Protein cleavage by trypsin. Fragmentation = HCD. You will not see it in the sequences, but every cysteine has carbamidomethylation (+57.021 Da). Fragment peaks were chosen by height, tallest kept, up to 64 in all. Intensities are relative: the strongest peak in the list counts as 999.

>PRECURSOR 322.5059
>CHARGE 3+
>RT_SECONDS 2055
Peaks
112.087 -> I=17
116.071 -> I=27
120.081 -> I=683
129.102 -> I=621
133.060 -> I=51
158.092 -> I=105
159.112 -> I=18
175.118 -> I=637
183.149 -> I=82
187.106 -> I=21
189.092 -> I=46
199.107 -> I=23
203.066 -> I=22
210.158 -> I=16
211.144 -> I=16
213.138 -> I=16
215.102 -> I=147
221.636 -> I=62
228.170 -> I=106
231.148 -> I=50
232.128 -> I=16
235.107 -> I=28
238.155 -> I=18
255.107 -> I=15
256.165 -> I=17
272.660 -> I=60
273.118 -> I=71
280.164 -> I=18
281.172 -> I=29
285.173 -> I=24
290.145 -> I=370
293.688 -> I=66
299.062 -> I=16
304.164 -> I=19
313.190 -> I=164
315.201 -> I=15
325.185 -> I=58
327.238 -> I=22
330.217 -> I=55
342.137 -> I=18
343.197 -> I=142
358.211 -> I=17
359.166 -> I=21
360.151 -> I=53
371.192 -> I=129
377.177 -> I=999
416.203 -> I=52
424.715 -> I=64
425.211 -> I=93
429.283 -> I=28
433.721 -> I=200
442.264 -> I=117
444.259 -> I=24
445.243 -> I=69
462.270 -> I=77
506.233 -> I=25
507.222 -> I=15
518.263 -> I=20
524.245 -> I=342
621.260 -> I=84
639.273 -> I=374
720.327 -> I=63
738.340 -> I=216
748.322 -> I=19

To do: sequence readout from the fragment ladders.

Precursor m/z 322.5059 at 3+ works out to 964.496 Da neutral mass.

The y series goes from the C-terminus, and its starting value is water plus a proton (19.018):
y1 175.118: +156.100 = R
y2 290.145: +115.027 = D
y3 377.177: +87.032 = S
y4 524.245: +147.068 = F
y5 639.273: +115.028 = maybe D
y6 738.340: +99.067 = V
The whole peptide (MH+) lies 227.16 above the last y ion, matching a gap that could be K + V

Starting from a proton (1.007), the b series reads from the N-terminus:
b2 228.170: +227.163 = a gap that could be K + V
b3 327.238: +99.068 = V
b4 442.264: +115.026 = maybe D

Reading, N- to C-terminus: <227.163>V<115.026>FSDR (unresolved stretches are given as masses).

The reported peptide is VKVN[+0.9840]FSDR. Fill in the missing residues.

227.163 Da is VK, whose residues add up to 227.163.
115.026 Da is N[+0.9840], whose residues add up to 115.027.
Total: 964.498 Da calculated, 964.496 Da from the precursor.

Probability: 99%
Peak identities:
- y1, 175.12
- y2, 290.15
- y3, 377.18
- y3++, 189.09
- y4, 524.25
- y5, 639.27
- y6, 738.34
- y7++, 433.72
- b2, 228.17
- b3, 327.24
- b4, 442.26
- b4++, 221.64
- y1-NH3, 158.09
- y2-NH3, 273.12
- y3-H2O, 359.17
- y3-NH3, 360.15
- y4-H2O, 506.23
- y4-NH3, 507.22
- y5-H2O, 621.26
- y6-H2O, 720.33
- y7-H2O++, 424.72
- y7-NH3++, 425.21
- b2-H2O, 210.16
- b2-NH3, 211.14
- internal VN[+0.9840]-CO, 187.11
- internal SD, 203.07
- internal VN[+0.9840], 215.10
- internal FS, 235.11
- internal KVN[+0.9840], 343.20
- imm. R-NH3, 112.09
- imm. F, 120.08